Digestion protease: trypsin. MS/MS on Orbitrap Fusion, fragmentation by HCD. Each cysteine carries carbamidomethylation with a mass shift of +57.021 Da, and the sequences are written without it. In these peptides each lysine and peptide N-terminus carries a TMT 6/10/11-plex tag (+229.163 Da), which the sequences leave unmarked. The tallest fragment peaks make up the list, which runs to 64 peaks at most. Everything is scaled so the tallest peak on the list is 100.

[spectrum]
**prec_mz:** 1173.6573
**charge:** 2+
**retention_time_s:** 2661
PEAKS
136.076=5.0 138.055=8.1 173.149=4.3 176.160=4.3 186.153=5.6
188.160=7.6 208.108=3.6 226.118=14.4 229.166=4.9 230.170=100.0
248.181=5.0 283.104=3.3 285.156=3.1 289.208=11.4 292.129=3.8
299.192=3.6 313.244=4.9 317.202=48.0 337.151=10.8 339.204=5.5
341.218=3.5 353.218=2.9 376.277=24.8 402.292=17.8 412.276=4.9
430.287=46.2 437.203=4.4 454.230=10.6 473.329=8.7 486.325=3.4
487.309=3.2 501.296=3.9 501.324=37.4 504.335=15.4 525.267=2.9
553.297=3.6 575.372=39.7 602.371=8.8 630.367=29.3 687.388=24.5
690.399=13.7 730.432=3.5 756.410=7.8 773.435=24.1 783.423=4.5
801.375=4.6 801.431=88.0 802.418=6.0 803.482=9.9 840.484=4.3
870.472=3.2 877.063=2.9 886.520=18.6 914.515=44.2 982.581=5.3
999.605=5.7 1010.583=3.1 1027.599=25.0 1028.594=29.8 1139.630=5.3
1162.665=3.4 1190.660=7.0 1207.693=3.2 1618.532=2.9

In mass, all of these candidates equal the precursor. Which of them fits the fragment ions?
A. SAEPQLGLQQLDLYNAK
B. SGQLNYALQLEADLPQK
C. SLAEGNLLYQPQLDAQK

Result: C, SLAEGNLLYQPQLDAQK. Series b and y, matched ions: 2 for A, 3 for B and 15 for C.

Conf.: almost certain, 99%
Explained peaks:
136.08 imm Y
226.12 internal-QP
230.17 tag ion
285.16 internal-GNL
289.21 a1
292.13 internal-YQ
317.20 b1
339.20 internal-PQL
341.22 internal-NLL
376.28 y1
402.29 a2
412.28 b2-18
430.29 b2
454.23 internal-PQLD
473.33 a3
486.33 y2-18
487.31 y2-17
501.32 b3
504.34 y2
525.27 internal-PQLDA
575.37 y3
602.37 a4
630.37 b4
687.39 b5
690.40 y4
773.44 a6
783.42 b6-18
801.43 b6
803.48 y5
886.52 a7
914.52 b7
999.61 a8
1027.60 b8
1028.59 y7
1139.63 y8-17
1162.67 a9
1190.66 b9